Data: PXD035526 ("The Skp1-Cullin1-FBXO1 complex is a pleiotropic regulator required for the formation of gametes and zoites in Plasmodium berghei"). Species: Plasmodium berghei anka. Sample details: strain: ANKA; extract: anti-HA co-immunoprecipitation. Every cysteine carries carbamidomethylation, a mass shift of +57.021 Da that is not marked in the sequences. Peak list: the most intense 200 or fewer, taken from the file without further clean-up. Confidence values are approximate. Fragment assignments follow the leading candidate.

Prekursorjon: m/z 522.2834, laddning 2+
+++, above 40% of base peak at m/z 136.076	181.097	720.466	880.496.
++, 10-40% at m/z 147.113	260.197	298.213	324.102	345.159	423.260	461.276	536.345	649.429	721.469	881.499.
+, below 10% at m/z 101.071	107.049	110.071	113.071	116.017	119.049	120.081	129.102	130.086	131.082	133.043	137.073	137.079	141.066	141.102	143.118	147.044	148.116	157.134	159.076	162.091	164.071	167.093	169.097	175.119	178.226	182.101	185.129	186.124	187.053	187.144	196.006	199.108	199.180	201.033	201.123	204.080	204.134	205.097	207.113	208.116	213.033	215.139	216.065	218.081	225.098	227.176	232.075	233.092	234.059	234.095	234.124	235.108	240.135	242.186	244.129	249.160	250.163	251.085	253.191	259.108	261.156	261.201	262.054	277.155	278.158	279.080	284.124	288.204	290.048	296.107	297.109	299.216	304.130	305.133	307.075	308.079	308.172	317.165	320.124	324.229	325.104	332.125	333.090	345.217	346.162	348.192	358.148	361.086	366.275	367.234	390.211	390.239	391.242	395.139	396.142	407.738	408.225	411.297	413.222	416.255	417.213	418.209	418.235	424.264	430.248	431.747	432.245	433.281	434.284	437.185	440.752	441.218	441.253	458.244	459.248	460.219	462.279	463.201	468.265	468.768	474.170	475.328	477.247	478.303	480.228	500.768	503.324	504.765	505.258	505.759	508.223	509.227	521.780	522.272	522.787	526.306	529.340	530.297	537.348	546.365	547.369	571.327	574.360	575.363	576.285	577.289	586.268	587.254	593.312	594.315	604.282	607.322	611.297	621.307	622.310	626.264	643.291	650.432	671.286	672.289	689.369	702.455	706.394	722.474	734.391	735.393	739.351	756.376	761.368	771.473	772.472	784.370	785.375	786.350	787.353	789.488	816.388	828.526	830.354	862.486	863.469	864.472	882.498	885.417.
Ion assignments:
y1+	147.113
y2+	260.197
y3+	423.260
y4+	536.345
y5+	649.429
y6+	720.466
y7+	880.496
y7++	440.752
b2+	324.102
b3+	395.139
b4+	508.223
b5+	621.307
b6+	784.370
y1-H2O+	129.102
y1-NH3+	130.086
y2-H2O+	242.186
y7-NH3+	863.469
a2+	296.107
a4+	480.228
a5+	593.312
a6+	756.376
internal AL-CO	157.134
internal AL	185.129
internal LL-CO	199.180
internal CA-CO	204.080
internal LL	227.176
internal CA	232.075
internal LY-CO	249.160
internal LY	277.155
internal ALL	298.213
internal CAL	345.159
internal LLY	390.239
internal CALL	458.244
internal ALLY	461.276
internal LLYI	503.324
Imm-C(cam)	133.043
Imm-Y	136.076
Imm-Y isotope	137.079
y1+ isotope	148.116
internal LY-CO isotope	250.163
y2+ isotope	261.201
internal LY isotope	278.158
a2+ isotope	297.109
internal ALL isotope	299.216
b2+ isotope	325.104
internal CAL isotope	346.162
internal LLY isotope	391.242
b3+ isotope	396.142
y3+ isotope	424.264
y7++ isotope	441.253
internal CALL isotope	459.248
internal ALLY isotope	462.279
b4+ isotope	509.227
y4+ isotope	537.348
a5+ isotope	594.315
b5+ isotope	622.310
y5+ isotope	650.432
y6+ isotope	721.469
y6+ 2nd isotope	722.474
b6+ isotope	785.375
y7-NH3+ isotope	864.472
y7+ isotope	881.499
y7+ 2nd isotope	882.498
Ranked matches: {"YCALLYIK": "very high"}
Mods: only the fixed ones | Elemental formula: C50H78N10O12S | Monoisotopic mass: 1042.5521 Da | Error: +0.1 ppm | Explained intensity: 72% | Backbone bonds with an ion: 7 of 7 | Precursor neutral mass: 1042.552 Da